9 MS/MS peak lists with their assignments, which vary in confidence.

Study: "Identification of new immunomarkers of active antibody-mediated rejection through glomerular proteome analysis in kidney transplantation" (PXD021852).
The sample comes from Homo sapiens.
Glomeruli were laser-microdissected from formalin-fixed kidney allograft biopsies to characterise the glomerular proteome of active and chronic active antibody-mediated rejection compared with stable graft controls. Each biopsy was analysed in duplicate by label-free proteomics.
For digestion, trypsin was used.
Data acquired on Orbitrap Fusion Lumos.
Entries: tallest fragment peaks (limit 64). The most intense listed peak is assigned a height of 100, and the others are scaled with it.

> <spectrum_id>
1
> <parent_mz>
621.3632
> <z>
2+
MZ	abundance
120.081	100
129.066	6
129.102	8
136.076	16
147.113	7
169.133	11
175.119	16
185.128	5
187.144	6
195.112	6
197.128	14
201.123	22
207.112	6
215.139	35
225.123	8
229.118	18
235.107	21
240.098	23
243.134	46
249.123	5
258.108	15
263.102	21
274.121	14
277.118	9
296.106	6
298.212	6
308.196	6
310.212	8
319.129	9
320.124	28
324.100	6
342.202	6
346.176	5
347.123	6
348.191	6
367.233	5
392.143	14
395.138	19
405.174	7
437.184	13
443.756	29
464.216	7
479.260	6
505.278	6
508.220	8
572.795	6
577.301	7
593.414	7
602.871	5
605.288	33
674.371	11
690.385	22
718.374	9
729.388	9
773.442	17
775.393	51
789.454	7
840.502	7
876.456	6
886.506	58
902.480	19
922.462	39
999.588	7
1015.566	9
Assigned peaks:
y1 +K: 147.113
y4 +S(fo)AM: 464.216
y5 +I: 577.301
y6 +L: 690.385
y7 +V: 789.454
y8 +P: 886.506
y8^2: 443.756
y9 +L: 999.588
b2 +EL: 243.134
y1-H2O: 129.102
b2-H2O: 225.123
a2: 215.139
int LPV: 310.212
int LIS(fo): 342.202
Leading candidate: ELLPVLIS(fo)AMK
Match confidence: fairly high, 85%
Mods: formylation on S8 | Error: +1.4 ppm | From protein: Vinculin (VCL, P18206)

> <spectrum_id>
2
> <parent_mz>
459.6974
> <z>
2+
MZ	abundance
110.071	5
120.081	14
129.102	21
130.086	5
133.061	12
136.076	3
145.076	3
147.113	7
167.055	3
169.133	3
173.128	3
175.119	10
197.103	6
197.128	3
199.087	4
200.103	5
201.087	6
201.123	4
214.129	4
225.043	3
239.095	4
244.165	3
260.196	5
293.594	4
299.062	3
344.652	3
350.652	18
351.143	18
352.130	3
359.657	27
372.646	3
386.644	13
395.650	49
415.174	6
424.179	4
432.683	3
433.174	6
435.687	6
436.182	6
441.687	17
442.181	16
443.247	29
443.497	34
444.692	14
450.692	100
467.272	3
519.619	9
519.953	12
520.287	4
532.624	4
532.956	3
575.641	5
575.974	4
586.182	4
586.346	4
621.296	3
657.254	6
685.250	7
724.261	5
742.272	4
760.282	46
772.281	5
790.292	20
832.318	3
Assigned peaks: nothing assigned
Leading candidate: none found

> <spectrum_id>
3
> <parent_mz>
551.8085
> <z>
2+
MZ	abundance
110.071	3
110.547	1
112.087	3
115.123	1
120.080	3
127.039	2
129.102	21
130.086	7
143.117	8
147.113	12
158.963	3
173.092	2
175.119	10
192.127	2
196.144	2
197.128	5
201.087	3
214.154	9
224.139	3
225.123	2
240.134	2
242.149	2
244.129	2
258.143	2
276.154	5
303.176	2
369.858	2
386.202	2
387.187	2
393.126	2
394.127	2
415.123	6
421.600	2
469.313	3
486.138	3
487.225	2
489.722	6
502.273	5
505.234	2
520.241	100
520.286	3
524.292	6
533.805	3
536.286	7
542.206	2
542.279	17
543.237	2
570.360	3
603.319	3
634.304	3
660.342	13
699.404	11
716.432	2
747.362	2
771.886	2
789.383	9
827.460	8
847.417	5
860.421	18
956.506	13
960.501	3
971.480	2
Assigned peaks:
y1 +K: 147.113
y2 +E: 276.154
y5 +TEQ: 634.304
y7 +NV: 847.417
y8 +L: 960.501
b4: 469.313
b5 +T: 570.360
b6 +E: 699.404
b7 +Q: 827.460
b8 +E: 956.506
y1-H2O: 129.102
y1-NH3: 130.086
y2-H2O: 258.143
y3-H2O: 386.202
y3-NH3: 387.187
a1: 115.123
Leading candidate: K(me)LNVTEQEK
Match confidence: fairly high, 90%
Mods: methylation on K1 | Error: -0.5 ppm | From protein: Alpha-enolase (ENO1, P06733)

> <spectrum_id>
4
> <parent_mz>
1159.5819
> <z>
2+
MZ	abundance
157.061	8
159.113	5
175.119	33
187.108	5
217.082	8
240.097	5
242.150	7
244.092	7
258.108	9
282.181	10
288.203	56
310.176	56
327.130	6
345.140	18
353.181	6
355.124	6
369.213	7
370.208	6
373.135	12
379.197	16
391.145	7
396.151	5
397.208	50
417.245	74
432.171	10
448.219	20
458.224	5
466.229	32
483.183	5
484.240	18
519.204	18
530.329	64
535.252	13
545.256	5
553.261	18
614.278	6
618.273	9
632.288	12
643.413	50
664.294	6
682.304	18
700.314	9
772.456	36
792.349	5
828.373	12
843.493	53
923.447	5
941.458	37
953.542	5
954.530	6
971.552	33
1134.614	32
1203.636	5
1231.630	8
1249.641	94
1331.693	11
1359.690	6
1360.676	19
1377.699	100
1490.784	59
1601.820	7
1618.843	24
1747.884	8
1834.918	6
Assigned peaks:
y1 +R: 175.119
y2 +L: 288.203
y3 +E: 417.245
y4 +I: 530.329
y5 +I: 643.413
y6 +E: 772.456
y7 +A: 843.493
y8 +Q: 971.552
y11 +QSC(pam): 1360.676
y13 +QL: 1601.820
y8-H2O: 953.542
y8-NH3: 954.530
b3-NH3: 310.176
b4-NH3: 397.208
b5-NH3: 484.240
b7-NH3: 700.314
b8-NH3: 828.373
b9-NH3: 941.458
int VS-CO: 159.113
int VS: 187.108
int SE: 217.082
int EQ-H2O: 240.097
int QL: 242.150
int EQ: 258.108
int SEQ-H2O: 327.130
int SEQ: 345.140
int QLQ: 370.208
int SSSE: 391.145
int SSEQ: 432.171
int SEQL: 458.224
Leading candidate: QVVSSSEQLQSC(pam)QAEIIELR
Match confidence: medium, 70%

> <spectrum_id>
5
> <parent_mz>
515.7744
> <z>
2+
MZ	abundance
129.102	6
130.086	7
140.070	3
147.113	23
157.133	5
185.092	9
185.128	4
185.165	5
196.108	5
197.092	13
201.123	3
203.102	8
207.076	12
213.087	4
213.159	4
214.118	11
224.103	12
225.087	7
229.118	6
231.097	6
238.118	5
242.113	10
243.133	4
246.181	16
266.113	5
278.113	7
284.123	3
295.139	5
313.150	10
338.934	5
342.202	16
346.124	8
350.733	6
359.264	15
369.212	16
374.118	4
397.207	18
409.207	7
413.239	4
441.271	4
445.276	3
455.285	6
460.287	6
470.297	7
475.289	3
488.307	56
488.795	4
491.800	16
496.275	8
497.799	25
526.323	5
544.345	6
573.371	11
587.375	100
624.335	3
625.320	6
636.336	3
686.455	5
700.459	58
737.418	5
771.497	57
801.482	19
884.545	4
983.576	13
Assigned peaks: nothing assigned
Leading candidate: unassigned

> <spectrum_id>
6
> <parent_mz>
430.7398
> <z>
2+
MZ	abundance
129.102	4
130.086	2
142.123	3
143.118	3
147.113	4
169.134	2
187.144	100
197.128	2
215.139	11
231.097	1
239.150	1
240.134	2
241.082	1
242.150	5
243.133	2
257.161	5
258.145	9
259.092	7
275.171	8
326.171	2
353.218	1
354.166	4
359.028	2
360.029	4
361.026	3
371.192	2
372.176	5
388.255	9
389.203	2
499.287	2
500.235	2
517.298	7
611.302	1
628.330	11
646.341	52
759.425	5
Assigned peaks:
y1 +K: 147.113
y2 +Q: 275.171
y3 +L: 388.255
y4 +E: 517.298
y5 +E: 646.341
y6 +I: 759.425
b2 +TI: 215.139
y1-H2O: 129.102
y1-NH3: 130.086
y2-H2O: 257.161
y2-NH3: 258.145
y4-H2O: 499.287
y5-H2O: 628.330
b2-H2O: 197.128
b3-H2O: 326.171
a2: 187.144
int EE-CO: 231.097
int EE-H2O: 241.082
int LQ: 242.150
int IE: 243.133
int EE: 259.092
int IEE-H2O: 354.166
int ELQ: 371.192
int IEE: 372.176
int EELQ: 500.235
Leading candidate: TIEELQK
Match confidence: fairly high, 90%
Mods: none | Error: -0.1 ppm

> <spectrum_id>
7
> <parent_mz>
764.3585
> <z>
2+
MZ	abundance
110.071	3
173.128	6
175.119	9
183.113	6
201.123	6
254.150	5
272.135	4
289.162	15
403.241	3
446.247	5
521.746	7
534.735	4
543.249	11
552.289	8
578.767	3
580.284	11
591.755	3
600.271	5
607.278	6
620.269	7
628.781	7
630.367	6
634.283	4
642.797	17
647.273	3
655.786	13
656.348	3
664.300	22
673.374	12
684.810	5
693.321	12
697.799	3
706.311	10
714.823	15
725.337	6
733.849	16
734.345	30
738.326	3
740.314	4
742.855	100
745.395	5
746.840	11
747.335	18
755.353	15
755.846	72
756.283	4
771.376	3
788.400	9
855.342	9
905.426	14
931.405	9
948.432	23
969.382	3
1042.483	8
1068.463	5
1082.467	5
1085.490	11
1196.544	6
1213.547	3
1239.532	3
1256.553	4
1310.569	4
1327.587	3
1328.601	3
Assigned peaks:
y1 +R: 175.119
y2 +N: 289.162
y3 +R(cit): 446.247
y5 +NL: 673.374
y6 +D: 788.400
y7 +C(cam): 948.432
y8 +H: 1085.490
y8^2: 543.249
y9^2 +N: 600.271
y10 +G: 1256.553
y10^2: 628.781
y11 +A: 1327.587
y11^2: 664.300
y12^2 +T: 714.823
b2 +VT: 201.123
b6: 580.284
b7 +C(cam): 740.314
b8 +D: 855.342
b9 +N: 969.382
b10 +L: 1082.467
y2-NH3: 272.135
y5-NH3: 656.348
y6-NH3: 771.376
y7-NH3: 931.405
y8-NH3: 1068.463
y8-NH3^2: 534.735
y9-NH3^2: 591.755
y11-NH3: 1310.569
y11-NH3^2: 655.786
y12-NH3^2: 706.311
b2-H2O: 183.113
b3-H2O: 254.150
a2: 173.128
a6: 552.289
p-H2O^2: 755.353
p-NH3^2: 755.846
H immonium: 110.071
y11 13C: 1328.601
Leading candidate: VTAGNHC(cam)DNLR(cit)NR
Match confidence: fairly high, 90%
Mods: carbamidomethylation on C7 and citrullination on R11 | Error: +1.1 ppm | From protein: Keratin, type II cuticular Hb2 (KRT82, Q9NSB4)

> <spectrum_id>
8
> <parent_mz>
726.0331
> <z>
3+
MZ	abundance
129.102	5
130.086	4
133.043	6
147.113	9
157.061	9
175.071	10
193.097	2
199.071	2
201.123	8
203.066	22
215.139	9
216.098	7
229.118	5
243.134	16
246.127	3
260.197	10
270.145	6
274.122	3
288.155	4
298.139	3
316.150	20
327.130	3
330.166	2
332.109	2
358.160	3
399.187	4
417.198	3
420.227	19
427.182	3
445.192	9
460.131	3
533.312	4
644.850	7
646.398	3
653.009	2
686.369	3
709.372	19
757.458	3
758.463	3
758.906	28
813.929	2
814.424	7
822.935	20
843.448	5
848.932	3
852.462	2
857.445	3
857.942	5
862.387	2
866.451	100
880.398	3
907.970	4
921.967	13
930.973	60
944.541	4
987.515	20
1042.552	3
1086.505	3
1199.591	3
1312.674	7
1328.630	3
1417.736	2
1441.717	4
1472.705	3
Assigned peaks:
y1 +K: 147.113
y2 +L: 260.197
y3 +C(cam): 420.227
y4 +I: 533.312
y5 +L: 646.398
y10^2: 644.850
y11 +E: 1417.736
y11^2: 709.372
y12^2 +V: 758.906
y13^2 +Q: 822.935
y14^2 +S: 866.451
y15^2 +E: 930.973
y16^2 +L: 987.515
b2 +SD: 203.066
b3 +L: 316.150
b4 +E: 445.192
y1-H2O: 129.102
y1-NH3: 130.086
y13-H2O^2: 813.929
y13-NH3^2: 814.424
y14-H2O^2: 857.445
y14-NH3^2: 857.942
y15-H2O^2: 921.967
b3-H2O: 298.139
b4-H2O: 427.182
a2: 175.071
a3: 288.155
a4: 417.198
int DL-CO: 201.123
int LE-CO: 215.139
int SQ: 216.098
int DL: 229.118
int LE: 243.134
int IC(cam)-CO: 246.127
int IC(cam): 274.122
int LES: 330.166
int DLE: 358.160
C(cam) immonium: 133.043
Leading candidate: SDLESQVES(fo)LREELIC(cam)LK
Match confidence: medium, 80%

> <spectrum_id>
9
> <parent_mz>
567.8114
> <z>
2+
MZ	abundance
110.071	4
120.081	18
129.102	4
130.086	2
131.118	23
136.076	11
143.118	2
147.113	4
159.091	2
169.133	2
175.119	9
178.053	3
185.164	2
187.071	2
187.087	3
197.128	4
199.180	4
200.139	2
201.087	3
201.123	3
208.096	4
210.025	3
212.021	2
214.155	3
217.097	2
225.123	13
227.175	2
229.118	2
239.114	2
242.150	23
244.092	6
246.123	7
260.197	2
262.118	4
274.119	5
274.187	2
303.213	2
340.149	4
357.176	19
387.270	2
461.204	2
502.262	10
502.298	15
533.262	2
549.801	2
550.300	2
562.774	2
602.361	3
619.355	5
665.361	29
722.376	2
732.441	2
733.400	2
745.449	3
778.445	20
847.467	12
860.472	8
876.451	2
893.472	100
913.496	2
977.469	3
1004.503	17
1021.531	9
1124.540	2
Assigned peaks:
y1 +R: 175.119
y2 +V: 274.187
y3 +I: 387.270
y4 +S(fo): 502.298
y5 +Y: 665.361
y6 +L: 778.445
y7 +D: 893.472
y8 +Q: 1021.531
b2 +LQ: 242.150
b3 +D: 357.176
y7-NH3: 876.451
y8-NH3: 1004.503
y8-H2O^2: 502.262
b2-NH3: 225.123
b3-NH3: 340.149
a2: 214.155
int DL-CO: 201.123
int DL: 229.118
int QD: 244.092
Y immonium: 136.076
Leading candidate: LQDLYS(fo)IVR
Match confidence: fairly high, 90%
Mods: formylation on S6 | Error: +0.2 ppm | From protein: Collagen alpha-1(XVIII) chain (COL18A1, P39060)